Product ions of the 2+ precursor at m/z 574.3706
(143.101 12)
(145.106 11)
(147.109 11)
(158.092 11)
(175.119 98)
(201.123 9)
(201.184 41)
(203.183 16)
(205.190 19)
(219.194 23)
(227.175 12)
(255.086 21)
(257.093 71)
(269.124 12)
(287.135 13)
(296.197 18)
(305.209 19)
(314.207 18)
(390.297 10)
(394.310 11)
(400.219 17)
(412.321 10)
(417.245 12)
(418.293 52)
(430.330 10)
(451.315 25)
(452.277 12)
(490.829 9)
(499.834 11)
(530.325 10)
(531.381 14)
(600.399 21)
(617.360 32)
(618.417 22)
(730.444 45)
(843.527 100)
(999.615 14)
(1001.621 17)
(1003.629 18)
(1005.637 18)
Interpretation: [iTRAQ8plex]-LLSLLER
Conf.: 0.98
Mods: an iTRAQ 8-plex tag on the N-terminus
Share of listed intensity explained: 42%
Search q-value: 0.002
Protein: Deacetylase sirtuin-type domain-containing protein (PTTT1_LOCUS4001, A0A8J9X0J2)
Location: 93-99
Organism: Phaeodactylum tricornutum
Order not fixed by the main ion series: L5-E6
Ions assigned:
m/z 175.119: y1
m/z 418.293: b1
m/z 730.444: y6
m/z 617.360: y5
m/z 618.417: b3
m/z 600.399: b3-H2O
m/z 296.197: int. LSL-H2O
m/z 314.207: int. LSL
m/z 400.219: y3-NH3
m/z 531.381: b2
m/z 287.135: y2-NH3
m/z 417.245: y3
m/z 158.092: y1-NH3
m/z 390.297: a1
m/z 530.325: y4

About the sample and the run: The sample is from Phaeodactylum tricornutum. Digested with trypsin. Data acquired on LTQ Orbitrap Velos.